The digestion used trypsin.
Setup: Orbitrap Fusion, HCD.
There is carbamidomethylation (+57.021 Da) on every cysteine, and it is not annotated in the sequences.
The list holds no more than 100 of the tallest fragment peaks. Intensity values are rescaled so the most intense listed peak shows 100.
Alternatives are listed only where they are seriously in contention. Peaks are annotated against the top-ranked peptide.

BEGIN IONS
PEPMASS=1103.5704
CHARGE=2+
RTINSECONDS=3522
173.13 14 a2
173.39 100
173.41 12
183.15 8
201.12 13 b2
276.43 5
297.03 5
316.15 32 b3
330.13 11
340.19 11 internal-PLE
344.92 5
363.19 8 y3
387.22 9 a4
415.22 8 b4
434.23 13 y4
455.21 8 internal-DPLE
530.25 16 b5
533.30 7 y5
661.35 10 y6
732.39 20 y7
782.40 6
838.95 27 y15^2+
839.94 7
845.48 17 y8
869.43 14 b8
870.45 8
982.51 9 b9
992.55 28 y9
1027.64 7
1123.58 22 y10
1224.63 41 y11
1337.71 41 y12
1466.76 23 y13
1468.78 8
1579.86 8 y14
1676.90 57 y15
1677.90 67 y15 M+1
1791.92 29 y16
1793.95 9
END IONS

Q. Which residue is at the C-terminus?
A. K, lysine.

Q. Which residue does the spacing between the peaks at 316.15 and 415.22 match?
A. The interval measures 99.07 and matches valine (V), residue mass 99.07.

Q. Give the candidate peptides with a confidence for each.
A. SIDVDPLELTMFLAQVATDK (very high, 99%)

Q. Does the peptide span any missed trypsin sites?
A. No, none.

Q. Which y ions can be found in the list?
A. y3, y4, y5, y6, y7, y8, y9, y10, y11, y12, y13, y14, y15 and y16.